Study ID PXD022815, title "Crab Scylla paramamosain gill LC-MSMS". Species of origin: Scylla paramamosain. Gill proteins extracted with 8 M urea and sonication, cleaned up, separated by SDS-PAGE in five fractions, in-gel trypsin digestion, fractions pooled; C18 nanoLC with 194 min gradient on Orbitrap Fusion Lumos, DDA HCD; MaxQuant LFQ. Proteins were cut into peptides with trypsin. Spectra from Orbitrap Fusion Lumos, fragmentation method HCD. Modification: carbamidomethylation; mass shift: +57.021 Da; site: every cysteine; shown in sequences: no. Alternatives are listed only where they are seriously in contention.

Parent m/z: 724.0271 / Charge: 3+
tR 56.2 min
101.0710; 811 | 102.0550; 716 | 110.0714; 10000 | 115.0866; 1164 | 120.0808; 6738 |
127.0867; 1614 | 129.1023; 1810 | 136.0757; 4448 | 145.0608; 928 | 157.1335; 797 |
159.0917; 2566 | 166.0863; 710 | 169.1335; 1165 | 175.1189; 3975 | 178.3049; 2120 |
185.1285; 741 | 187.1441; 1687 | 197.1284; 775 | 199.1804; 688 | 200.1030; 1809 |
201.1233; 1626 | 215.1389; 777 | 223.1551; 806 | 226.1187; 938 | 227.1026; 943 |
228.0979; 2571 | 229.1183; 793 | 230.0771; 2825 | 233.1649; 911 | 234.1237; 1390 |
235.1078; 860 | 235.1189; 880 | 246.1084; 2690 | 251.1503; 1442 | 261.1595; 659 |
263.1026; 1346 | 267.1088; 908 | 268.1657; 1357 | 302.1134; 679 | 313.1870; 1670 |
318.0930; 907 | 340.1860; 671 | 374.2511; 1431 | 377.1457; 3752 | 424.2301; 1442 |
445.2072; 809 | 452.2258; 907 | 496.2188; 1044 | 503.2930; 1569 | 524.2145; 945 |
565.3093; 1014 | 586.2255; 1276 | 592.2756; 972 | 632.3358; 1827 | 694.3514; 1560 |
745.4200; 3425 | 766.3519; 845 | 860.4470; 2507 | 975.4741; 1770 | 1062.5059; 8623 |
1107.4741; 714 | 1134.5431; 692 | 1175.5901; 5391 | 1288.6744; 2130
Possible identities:
- SGTIFDNFLISDDIEEAKR, 0.99
PTMs: none | Molecular formula: C95H148N24O34 | Mass error: +0.2 ppm | Cleavages seen: 12 of 18 | Precursor neutral mass: 2169.059 Da | Order not fixed by the main ion series: S1-G2, I4-F8, A17-K18
Annotated peaks: 102.0550 immonium E, 120.0808 immonium F, 145.0608 b(2), 175.1189 y(1), 228.0979 b(3)-H2O, 246.1084 b(3), 318.0930 internal SDD, 374.2511 y(3), 377.1457 internal FDN, 503.2930 y(4), 524.2145 internal FDNF, 632.3358 y(5), 745.4200 y(6), 860.4470 y(7), 975.4741 y(8), 1062.5059 y(9), 1175.5901 y(10), 1288.6744 y(11)